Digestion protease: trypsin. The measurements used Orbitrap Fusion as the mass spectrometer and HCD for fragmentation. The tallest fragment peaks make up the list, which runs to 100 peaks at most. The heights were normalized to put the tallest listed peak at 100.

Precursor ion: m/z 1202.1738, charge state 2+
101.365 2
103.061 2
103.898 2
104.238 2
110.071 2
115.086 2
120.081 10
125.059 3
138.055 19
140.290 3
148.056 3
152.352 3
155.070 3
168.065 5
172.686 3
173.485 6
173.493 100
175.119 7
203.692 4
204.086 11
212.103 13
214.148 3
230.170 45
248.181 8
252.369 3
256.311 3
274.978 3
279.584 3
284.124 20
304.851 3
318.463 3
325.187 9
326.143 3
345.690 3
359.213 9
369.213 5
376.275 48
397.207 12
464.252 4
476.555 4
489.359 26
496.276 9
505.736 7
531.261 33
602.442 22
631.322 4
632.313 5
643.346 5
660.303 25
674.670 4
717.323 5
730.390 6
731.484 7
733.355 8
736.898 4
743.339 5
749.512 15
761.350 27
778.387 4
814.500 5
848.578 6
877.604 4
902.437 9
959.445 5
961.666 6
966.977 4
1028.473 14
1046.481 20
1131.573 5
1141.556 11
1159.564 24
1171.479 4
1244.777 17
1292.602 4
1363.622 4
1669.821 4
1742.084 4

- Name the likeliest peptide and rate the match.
  [TMT6plex]-EGDETPTSIPADIVFIIK[TMT6plex]
Conf.: very high

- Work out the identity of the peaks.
  120.081 → Imm-F
230.170 → whole tag
284.124 → int(PAD)
359.213 → b1
369.213 → int(SIPA)
376.275 → y1
397.207 → int(IPAD)
489.359 → y2
496.276 → int(PTSIP)
531.261 → b3
602.442 → y3
643.346 → int(PADIVF)
660.303 → b4
733.355 → a5
743.339 → b5-H2O
749.512 → y4
761.350 → b5
848.578 → y5
959.445 → b7
961.666 → y6
1028.473 → b8-H2O
1046.481 → b8
1131.573 → a9
1141.556 → b9-H2O
1159.564 → b9
1244.777 → y9

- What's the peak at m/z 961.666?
  That peak, m/z 961.666, is y6: the last 6 residues (IVFIIK), charge 1+.